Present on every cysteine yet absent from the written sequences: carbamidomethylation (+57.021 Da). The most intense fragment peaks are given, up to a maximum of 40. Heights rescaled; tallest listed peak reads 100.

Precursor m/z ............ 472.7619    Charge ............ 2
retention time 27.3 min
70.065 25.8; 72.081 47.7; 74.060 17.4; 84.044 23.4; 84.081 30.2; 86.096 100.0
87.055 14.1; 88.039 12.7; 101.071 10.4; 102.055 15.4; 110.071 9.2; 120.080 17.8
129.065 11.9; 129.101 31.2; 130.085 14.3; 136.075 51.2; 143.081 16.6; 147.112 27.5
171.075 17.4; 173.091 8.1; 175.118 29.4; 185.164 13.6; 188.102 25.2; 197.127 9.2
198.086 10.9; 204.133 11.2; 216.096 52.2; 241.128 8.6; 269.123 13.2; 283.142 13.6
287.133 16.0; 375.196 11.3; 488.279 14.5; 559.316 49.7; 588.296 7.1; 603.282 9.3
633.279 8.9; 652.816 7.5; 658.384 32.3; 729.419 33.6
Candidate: NTAVAIAER (confidence 99%)
Molecular formula: C39H69N13O14
Theoretical neutral mass: 943.5087 Da
Error: +0.6 ppm
Matched intensity: 58%
Protein: Nuclear pore complex protein Nup93 (NUP93, A0A671V5B0)
Location: 666-674
Precursor neutral mass: 943.509 Da
Order not shown by the fragments: N1-T2, A7-E8
Peaks accounted for:
| m/z | ion |
|---|---|
| 72.081 | imm. V |
| 74.060 | imm. T |
| 84.044 | imm. E-H2O |
| 86.096 | imm. L/I |
| 87.055 | a1 |
| 102.055 | imm. E |
| 173.091 | internal-TA |
| 175.118 | y1 |
| 188.102 | a2 |
| 198.086 | b2-H2O |
| 216.096 | b2 |
| 269.123 | b3-H2O |
| 287.133 | b3 |
| 375.196 | y3 |
| 488.279 | y4 |
| 559.316 | y5 |
| 658.384 | y6 |
| 729.419 | y7 |

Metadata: Organism of origin: Sparus aurata. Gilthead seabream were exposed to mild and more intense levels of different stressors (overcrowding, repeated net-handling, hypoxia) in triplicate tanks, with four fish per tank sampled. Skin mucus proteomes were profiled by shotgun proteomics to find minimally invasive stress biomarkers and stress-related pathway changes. Experimental condition: material: skin mucus; treatment: repeated net-handling. Peptides were generated by digestion with trypsin. The measurements were made on Q Exactive.